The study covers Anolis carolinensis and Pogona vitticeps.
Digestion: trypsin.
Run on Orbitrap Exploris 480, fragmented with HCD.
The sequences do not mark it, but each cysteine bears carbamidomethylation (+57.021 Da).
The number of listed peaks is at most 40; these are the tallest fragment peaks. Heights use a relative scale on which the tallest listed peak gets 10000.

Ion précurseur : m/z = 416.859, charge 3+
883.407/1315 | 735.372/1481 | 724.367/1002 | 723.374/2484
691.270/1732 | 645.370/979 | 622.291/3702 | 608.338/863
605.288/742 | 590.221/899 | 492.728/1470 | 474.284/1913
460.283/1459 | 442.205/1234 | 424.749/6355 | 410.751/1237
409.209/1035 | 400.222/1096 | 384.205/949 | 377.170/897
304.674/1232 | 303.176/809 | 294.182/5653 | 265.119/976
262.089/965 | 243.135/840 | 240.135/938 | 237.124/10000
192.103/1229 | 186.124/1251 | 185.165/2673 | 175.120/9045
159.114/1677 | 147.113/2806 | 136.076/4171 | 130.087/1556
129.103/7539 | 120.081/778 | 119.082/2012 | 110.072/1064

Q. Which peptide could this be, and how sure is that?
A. TYTCDAKDFK, probability 99%

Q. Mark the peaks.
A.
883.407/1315 y7 | 735.372/1481 ? | 724.367/1002 ? | 723.374/2484 y6
691.270/1732 ? | 645.370/979 ? | 622.291/3702 ? | 608.338/863 y5
605.288/742 ? | 590.221/899 ? | 492.728/1470 y8 2+ | 474.284/1913 ?
460.283/1459 ? | 442.205/1234 y7 2+ | 424.749/6355 ? | 410.751/1237 ?
409.209/1035 y3 | 400.222/1096 ? | 384.205/949 ? | 377.170/897 ?
304.674/1232 y5 2+ | 303.176/809 ? | 294.182/5653 y2 | 265.119/976 b2
262.089/965 ? | 243.135/840 ? | 240.135/938 ? | 237.124/10000 a2
192.103/1229 ? | 186.124/1251 ? | 185.165/2673 ? | 175.120/9045 ?
159.114/1677 ? | 147.113/2806 y1 | 136.076/4171 Y immonium | 130.087/1556 y1-NH3
129.103/7539 y1-H2O | 120.081/778 F immonium | 119.082/2012 ? | 110.072/1064 ?

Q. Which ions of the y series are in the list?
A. y1, y2, y3, y5, y6, y7 and y8.

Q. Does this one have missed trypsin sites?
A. Yes, 1: after K7.